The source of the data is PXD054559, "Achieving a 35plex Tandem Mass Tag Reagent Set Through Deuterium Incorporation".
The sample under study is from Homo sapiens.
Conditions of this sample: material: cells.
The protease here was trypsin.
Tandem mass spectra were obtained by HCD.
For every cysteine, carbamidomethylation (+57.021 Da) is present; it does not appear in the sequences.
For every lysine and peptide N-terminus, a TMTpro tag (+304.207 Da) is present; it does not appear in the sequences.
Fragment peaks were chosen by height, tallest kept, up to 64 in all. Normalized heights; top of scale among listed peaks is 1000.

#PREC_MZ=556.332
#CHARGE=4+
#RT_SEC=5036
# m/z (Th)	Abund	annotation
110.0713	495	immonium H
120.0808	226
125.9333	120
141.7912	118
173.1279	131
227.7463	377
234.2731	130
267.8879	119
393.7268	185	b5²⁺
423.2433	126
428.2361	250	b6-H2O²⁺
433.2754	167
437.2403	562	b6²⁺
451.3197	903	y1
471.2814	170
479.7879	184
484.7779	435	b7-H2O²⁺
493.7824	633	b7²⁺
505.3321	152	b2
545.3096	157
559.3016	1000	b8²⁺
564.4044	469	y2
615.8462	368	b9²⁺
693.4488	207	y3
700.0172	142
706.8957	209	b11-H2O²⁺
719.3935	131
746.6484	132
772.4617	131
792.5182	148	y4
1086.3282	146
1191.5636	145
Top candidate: TVHSGSLMLVTVELK (prob. 0.99)
PTMs: only the fixed ones | Chemical formula: C87[13C]14H174N20[15N]4O28S | Calculated mass: 2221.3001 Da | Explained intensity: 68% | Bond coverage: 10 of 14 | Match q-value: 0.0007 | Source protein: AP-3 complex subunit beta-1 (AP3B1, O00203) | Measured neutral mass: 2221.299 Da